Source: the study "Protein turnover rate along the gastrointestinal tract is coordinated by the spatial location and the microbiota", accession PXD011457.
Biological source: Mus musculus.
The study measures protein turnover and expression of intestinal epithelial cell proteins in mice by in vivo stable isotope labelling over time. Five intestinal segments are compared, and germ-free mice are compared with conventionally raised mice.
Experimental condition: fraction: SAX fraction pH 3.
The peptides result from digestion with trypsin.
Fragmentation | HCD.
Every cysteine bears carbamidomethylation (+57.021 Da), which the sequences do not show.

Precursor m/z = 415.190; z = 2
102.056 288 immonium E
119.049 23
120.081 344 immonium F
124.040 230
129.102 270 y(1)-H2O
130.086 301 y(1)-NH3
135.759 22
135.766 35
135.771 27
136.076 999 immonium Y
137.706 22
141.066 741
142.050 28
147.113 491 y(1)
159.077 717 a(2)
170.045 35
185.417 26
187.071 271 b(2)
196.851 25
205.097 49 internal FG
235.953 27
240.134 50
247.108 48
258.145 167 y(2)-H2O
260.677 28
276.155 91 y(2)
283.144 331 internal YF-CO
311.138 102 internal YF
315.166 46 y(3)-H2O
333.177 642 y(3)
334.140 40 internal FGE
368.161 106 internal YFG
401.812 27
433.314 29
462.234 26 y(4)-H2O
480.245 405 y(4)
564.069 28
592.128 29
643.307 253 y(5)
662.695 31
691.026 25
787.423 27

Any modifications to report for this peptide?
Modifications to report: none.

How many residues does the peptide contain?
Peptide length = 7 residues.

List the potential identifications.
GEYFGEK
Certainty: 0.99

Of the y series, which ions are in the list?
y1, y2, y3, y4 and y5.

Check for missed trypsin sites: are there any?
No.

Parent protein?
cGMP-dependent protein kinase 2 (Prkg2, Q61410), residues 352 to 358.